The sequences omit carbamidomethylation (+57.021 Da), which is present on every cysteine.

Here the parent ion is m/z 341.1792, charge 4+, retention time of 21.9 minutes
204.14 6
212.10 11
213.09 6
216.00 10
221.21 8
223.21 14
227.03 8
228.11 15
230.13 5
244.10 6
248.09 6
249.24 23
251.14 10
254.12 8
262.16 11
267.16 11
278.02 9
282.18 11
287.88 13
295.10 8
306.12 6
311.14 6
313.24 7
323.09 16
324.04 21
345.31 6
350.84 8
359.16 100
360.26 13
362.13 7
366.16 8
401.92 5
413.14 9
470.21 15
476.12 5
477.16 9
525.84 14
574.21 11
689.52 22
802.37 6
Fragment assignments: 212.10 b3^2 | 262.16 y2 | 267.16 a2 | 287.88 y5^2 | 295.10 b2 | 345.31 y6^2 | 359.16 y3 | 360.26 y3 13C | 401.92 y7^2 | 470.21 y8^2 or y4-17 | 574.21 y5 | 802.37 y7
Proposed sequence: FFQHIDSKPSR
Assignment confidence: confident, 99%
Also possible: none in contention
Formula: C62H92N18O17 | Cleavages seen: 7 of 10 | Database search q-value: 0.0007 | Protein: Glucosamine-6-phosphate deaminase 1 (nagB, O35000) | Neutral mass: 1360.688 Da | Order taken from the database: S7-K8, S10-R11

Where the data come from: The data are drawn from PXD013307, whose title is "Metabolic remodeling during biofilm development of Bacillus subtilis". Taxonomy: Bacillus subtilis subsp. subtilis NCIB 3610 = ATCC 6051 = DSM 10. Experimental condition: strain: NCIB 3610; material: pellicle biofilm cells; time: 32 h. Enzyme used for proteolysis: trypsin. Fragmentation mode: HCD. Fragment masses are of low resolution, good to about 0.5 m/z.